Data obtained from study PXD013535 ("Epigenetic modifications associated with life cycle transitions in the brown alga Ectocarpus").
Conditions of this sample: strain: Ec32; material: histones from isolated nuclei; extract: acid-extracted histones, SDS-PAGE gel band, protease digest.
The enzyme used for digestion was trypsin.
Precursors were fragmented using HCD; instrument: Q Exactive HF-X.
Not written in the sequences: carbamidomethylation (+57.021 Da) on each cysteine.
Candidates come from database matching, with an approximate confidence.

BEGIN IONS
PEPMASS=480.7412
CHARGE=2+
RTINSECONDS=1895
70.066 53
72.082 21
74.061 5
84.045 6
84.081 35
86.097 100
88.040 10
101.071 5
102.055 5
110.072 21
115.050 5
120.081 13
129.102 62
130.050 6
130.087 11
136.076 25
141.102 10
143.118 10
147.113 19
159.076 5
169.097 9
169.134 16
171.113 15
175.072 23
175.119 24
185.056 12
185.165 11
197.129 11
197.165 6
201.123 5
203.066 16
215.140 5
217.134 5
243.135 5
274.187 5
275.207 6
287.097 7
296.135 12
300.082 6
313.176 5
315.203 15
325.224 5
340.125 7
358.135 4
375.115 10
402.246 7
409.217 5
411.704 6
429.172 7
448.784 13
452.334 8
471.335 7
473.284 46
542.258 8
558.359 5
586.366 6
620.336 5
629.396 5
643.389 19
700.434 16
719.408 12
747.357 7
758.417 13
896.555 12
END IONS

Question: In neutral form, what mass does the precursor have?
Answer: Applying (m/z − 1.00728) × 2 yields 959.468 Da.

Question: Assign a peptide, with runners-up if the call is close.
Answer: DSN[Deamidated]GIAQVR, 0.99

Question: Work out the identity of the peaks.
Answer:
immonium V 72.082
immonium Q-17 84.045
immonium L/I 86.097
a1 88.040
immonium Q 101.071
a2 175.072
y1 175.119
b2-18 185.056
b2 203.066
y2 274.187
b3-18 300.082
b4 375.115
y3 402.246
y4 473.284
y5 586.366
y6 643.389
y7 758.417

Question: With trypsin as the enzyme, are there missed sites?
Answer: Zero missed sites.

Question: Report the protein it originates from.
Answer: Small ribosomal subunit protein uS15 N-terminal domain-containing protein (Esi_0133_0088, D7FJH0), residues 86 to 94.

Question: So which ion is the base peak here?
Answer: m/z 86.097 represents immonium L/I, namely the immonium ion of leucine or isoleucine.